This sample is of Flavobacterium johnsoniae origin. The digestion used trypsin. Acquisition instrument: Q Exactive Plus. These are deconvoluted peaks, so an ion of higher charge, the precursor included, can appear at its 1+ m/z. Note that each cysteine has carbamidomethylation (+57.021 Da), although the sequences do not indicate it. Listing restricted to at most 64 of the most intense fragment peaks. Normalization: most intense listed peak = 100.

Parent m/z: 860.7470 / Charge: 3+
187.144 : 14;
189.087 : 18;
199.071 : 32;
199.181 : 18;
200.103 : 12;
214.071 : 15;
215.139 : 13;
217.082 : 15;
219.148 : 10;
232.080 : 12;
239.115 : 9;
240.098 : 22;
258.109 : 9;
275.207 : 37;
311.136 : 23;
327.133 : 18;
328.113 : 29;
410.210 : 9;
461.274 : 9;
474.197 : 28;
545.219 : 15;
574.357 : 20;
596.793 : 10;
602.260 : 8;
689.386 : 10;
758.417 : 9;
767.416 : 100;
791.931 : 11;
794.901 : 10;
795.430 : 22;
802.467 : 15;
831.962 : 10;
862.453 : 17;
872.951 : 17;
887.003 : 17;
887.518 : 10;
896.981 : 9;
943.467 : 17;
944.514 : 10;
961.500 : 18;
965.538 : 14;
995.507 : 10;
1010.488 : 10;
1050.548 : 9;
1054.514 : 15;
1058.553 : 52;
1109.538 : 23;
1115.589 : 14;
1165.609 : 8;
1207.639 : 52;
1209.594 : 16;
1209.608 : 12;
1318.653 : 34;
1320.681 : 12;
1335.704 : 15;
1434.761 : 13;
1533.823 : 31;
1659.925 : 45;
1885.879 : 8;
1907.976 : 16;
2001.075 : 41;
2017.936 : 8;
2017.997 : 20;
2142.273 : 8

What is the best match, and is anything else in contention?
DTEQAQYYFVQGNAYLDLAN(+0.98)KK - almost certain

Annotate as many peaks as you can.
a2+ = 189.087 | b2-H2O+ = 199.071 | b2+ = 217.082 | y2+ = 275.207 | b3-H2O+ = 328.113 | internal YFV = 410.210 | y4+ = 461.274 | b5+ = 545.219 | y5+ = 574.357 | internal QYYF = 602.260 | y6+ = 689.386 | y7+ = 802.467 | y15++ = 872.951 | y8+ = 965.538 | y19-NH3++ = 1109.538 | y11+ = 1207.639 | y12-NH3+ = 1318.653 | y12+ = 1335.704 | y13+ = 1434.761 | y16+ = 1907.976 | y17-H2O+ = 2017.997

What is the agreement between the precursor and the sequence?
Theoretical m/z = 860.7466, thus error = +0.5 ppm.

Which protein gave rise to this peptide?
Tetratricopeptide repeat-containing protein (SAMN05444388_105333, A0A1M5PDG3), residues 56 to 77.

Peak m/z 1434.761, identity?
The signal at m/z 1434.761 corresponds to y13+, namely the last 13 residues (VQGNAYLDLANKK), charge 1+.

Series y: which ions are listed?
y2, y4, y5, y6, y7, y8, y11, y12, y13, y15 and y16.